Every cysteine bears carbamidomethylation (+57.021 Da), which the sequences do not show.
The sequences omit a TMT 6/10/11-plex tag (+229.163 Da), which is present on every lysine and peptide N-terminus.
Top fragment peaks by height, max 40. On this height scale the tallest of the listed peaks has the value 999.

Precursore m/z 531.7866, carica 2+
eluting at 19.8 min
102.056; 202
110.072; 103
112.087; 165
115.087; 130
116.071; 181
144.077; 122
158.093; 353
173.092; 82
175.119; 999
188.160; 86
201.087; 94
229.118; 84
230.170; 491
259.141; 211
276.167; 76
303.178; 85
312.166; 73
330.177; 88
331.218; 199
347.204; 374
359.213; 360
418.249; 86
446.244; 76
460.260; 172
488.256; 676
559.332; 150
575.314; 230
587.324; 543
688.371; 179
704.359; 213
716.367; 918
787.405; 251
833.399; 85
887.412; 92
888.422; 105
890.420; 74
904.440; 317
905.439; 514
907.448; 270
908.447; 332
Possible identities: {"EEVEATR": 0.99}
Modifications: only the fixed ones | Elemental formula: C41[13C]4H76N11[15N]O17 | Calculated monoisotopic mass: 1061.5556 Da | Precursor error: +2.9 ppm | Backbone bonds with an ion: 6 of 6 | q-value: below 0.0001 | From protein: Large ribosomal subunit protein mL37 (Mrpl37, Q921S7) | Position in protein: 243-249 | Taxon: Mus musculus
Fragment ions: y1 (175.119) | b4 (716.367) | b2 (488.256) | b3 (587.324) | tag ion (230.170) | y3 (347.204) | b1 (359.213) | y1-NH3 (158.093) | b5 (787.405) | y5 (575.314) | y6 (704.359) | y2-NH3 (259.141) | Imm-E (102.056) | a1 (331.218) | a4 (688.371) | a2 (460.260) | Imm-R-NH3 (112.087) | a3 (559.332) | internal-EA (201.087) | y3-NH3 (330.177) | internal-EV (229.118) | internal-AT (173.092) | y2 (276.167)

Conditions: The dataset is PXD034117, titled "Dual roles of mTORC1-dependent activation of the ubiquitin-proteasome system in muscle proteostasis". Sample origin: Mus musculus. Recorded for this sample: material: skeletal muscle. The proteins had been digested by trypsin. For these measurements the instrument was Q Exactive HF.